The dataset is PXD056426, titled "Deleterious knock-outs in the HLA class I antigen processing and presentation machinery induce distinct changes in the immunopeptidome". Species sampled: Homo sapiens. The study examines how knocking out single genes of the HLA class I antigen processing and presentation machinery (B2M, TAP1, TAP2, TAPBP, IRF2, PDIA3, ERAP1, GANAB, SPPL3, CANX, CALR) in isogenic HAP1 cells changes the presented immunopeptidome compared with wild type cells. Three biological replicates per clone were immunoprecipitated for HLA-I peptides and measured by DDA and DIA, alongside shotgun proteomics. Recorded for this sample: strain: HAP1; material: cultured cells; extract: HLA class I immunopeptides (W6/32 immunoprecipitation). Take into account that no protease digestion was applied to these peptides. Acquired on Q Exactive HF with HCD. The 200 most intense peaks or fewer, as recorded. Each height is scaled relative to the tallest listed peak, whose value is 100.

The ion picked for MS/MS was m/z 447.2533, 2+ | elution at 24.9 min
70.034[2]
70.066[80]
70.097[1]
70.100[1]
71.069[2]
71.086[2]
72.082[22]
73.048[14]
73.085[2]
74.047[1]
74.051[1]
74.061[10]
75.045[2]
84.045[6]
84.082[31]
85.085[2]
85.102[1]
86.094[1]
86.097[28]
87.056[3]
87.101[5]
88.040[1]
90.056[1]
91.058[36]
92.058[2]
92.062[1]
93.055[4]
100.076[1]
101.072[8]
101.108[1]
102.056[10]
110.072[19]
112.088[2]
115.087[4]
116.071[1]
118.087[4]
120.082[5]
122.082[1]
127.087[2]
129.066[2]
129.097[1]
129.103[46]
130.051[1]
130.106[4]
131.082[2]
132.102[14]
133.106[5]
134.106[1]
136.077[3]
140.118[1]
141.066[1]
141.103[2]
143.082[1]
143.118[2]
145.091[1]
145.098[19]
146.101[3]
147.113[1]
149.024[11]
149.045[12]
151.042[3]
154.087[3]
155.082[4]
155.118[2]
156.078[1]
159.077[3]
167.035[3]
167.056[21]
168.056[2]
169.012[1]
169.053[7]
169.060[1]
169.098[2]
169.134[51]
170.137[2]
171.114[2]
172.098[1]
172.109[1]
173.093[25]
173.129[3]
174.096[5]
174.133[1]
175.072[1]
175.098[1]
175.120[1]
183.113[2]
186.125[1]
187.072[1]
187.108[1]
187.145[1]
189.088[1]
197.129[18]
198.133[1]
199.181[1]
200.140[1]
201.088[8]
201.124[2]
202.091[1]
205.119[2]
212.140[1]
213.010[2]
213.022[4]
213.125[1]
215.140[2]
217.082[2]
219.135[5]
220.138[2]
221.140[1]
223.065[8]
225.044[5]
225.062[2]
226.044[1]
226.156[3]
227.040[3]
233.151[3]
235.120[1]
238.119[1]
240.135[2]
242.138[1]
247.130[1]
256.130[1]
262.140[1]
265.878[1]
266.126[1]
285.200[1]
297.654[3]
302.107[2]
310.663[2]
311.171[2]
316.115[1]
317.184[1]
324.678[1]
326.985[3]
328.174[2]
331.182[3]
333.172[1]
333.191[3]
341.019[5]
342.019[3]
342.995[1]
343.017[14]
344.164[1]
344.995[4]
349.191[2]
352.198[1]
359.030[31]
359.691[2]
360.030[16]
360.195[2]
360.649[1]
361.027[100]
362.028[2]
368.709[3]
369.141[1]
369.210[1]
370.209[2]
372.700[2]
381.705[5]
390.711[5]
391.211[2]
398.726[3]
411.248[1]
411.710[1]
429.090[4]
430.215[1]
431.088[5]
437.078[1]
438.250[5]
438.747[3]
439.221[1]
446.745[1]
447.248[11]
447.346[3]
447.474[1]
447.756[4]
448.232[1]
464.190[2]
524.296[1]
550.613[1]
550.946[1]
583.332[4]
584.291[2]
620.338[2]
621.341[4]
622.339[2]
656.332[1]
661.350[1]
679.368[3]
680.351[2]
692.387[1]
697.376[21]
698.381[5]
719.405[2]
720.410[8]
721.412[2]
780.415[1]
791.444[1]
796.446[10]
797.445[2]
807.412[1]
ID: PVNGRHTL
Probability correct: 99%
Mods: none
Calculated monoisotopic mass: 892.4879 Da
Precursor mass error: +4.6 ppm
Matched intensity: 33%
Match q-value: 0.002
Protein match: Endothelin-converting enzyme 1 (ECE1, P42892)
Position in protein: 658-665
Protein's organism: Homo sapiens
Precursor neutral mass: 892.492 Da
Order not fixed by the main ion series: G4-R5
Fragment assignments: 70.066 -> imm. P; 169.134 -> a2; 86.097 -> imm. L/I; 72.082 -> imm. V; 697.376 -> y6; 110.072 -> imm. H; 197.129 -> b2; 132.102 -> y1; 74.061 -> imm. T; 796.446 -> y7; 698.381 -> y6 iso1; 438.250 -> prec-H2O^2; 87.101 -> imm. L/I iso1; 381.705 -> b7^2; 583.332 -> y5; 438.747 -> prec-H2O^2 iso1; 233.151 -> y2; 398.726 -> y7^2; 331.182 -> b6^2; 679.368 -> y6-H2O; 87.056 -> imm. N; 71.069 -> imm. P iso1; 328.174 -> internal NGR; 170.137 -> a2 iso1; 680.351 -> y6-NH3; 349.191 -> y6^2; 797.445 -> y7 iso1; 311.171 -> b3; 112.088 -> imm. R-NH3; 215.140 -> y2-H2O; 372.700 -> b7-H2O^2; 370.209 -> y3; 73.085 -> imm. V iso1; 661.350 -> b6; 524.296 -> b5; 198.133 -> b2 iso1; 352.198 -> y3-H2O